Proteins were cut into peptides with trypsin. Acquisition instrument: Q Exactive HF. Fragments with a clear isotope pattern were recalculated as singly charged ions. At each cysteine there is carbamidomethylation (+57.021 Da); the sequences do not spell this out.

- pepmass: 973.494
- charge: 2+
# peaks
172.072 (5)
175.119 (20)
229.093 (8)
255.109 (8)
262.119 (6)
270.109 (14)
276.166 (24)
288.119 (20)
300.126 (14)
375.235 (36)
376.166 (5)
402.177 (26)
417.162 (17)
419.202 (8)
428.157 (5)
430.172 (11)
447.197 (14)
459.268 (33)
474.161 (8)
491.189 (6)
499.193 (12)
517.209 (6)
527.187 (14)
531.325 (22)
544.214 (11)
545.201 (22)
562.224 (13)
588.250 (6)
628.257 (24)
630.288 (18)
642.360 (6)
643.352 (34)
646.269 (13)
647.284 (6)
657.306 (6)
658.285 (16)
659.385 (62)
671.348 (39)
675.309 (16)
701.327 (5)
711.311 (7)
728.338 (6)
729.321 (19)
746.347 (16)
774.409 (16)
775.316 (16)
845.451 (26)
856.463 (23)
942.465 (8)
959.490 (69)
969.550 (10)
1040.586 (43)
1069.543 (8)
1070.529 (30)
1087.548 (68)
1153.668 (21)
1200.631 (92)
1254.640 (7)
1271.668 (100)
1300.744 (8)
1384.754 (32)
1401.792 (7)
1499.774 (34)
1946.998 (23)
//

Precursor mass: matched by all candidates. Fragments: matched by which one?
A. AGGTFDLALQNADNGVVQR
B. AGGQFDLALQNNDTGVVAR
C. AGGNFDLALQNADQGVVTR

Answer C: AGGNFDLALQNADQGVVTR. In terms of matched b and y ions, the counts are 1 for A, 1 for B and 17 for C.

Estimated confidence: 99%
Peak labels: {"y12": 1271.668, "y11": 1200.631, "y9": 959.490, "y10": 1087.548, "y6": 659.385, "y3": 375.235, "y14": 1499.774, "y13": 1384.754, "y10-NH3": 1070.529, "y8": 845.451, "y2": 276.166, "b6-NH3": 545.201, "y5": 531.325, "y1": 175.119, "b8-NH3": 729.321, "b7": 675.309, "y7": 774.409, "b7-NH3": 658.285, "b8": 746.347, "b5": 447.197, "b6": 562.224, "b5-NH3": 430.172, "b6-H2O": 544.214, "y10-H2O": 1069.543, "internal GGN": 229.093, "y9-NH3": 942.465, "a5": 419.202, "y12-NH3": 1254.640, "b8-H2O": 728.338, "y6-NH3": 642.360, "internal NF": 262.119, "internal GN": 172.072}